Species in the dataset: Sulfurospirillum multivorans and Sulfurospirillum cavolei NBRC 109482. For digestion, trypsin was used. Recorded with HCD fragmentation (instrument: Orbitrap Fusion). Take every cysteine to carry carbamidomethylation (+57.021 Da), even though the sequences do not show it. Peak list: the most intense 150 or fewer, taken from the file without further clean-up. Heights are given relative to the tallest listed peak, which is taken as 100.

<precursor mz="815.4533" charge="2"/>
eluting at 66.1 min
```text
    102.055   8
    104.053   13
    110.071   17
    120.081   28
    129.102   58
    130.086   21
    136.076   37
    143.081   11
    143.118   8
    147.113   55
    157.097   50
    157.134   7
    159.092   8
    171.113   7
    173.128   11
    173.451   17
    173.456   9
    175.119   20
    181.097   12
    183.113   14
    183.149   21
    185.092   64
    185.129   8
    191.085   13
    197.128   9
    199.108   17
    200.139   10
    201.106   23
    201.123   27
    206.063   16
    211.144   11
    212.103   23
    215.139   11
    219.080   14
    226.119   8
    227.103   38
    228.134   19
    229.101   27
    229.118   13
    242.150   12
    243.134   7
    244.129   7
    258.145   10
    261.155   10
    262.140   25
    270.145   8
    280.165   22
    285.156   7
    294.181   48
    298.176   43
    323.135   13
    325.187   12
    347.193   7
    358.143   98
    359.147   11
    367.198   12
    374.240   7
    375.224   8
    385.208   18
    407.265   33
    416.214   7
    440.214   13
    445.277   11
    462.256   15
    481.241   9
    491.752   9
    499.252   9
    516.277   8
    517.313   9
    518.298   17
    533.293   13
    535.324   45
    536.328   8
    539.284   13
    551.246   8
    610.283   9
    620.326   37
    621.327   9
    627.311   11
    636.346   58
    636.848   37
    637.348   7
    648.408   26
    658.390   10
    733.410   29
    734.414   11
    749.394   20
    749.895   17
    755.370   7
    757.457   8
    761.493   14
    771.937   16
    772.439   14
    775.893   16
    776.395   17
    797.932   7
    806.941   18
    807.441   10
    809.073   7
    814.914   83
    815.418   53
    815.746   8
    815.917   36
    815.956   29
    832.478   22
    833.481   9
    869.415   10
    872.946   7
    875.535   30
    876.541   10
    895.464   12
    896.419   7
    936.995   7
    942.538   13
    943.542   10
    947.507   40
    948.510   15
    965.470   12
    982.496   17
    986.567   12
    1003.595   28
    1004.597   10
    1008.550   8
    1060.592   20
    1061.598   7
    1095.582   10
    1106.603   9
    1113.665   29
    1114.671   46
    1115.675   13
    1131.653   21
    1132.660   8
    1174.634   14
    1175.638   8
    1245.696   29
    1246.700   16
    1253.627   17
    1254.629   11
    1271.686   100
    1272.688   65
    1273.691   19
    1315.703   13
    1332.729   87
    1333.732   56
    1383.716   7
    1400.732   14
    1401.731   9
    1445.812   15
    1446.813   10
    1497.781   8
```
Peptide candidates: {"SPISNQQNLIQLFK": 0.99}
Mods: none; Explained intensity: 36%; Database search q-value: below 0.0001
Identified fragments: y11 (1332.729), b2 (185.092), y1-H2O (129.102), y11 iso1 (1333.732), y1 (147.113), a2 (157.097), y2 (294.181), y4 (535.324), b3 (298.176), y3 (407.265), y7 (875.535), y10 (1245.696), y8 (1003.595), immonium F (120.081), y5 (648.408), b3-H2O (280.165), y9 (1131.653), y1-NH3 (130.086), b4 (385.208), precursor-NH3²⁺ (806.941), y4-NH3 (518.298), b9 (982.496), y10 iso1 (1246.700), y13²⁺ (771.937), y12 (1445.812), y13²⁺ iso1 (772.439), y6 (761.493), y11-NH3 (1315.703), b4-H2O (367.198), b9-NH3 (965.470), y8-NH3 (986.567), b6 (627.311), y7 iso1 (876.541), precursor-NH3²⁺ iso1 (807.441), b8 (869.415), y8 iso1 (1004.597), y12 iso1 (1446.813), b10 (1095.582), b5 (499.252), b5-H2O (481.241), y4-H2O (517.313), b6-NH3 (610.283), y9 iso1 (1132.660), y4 iso1 (536.328), b7 (755.370)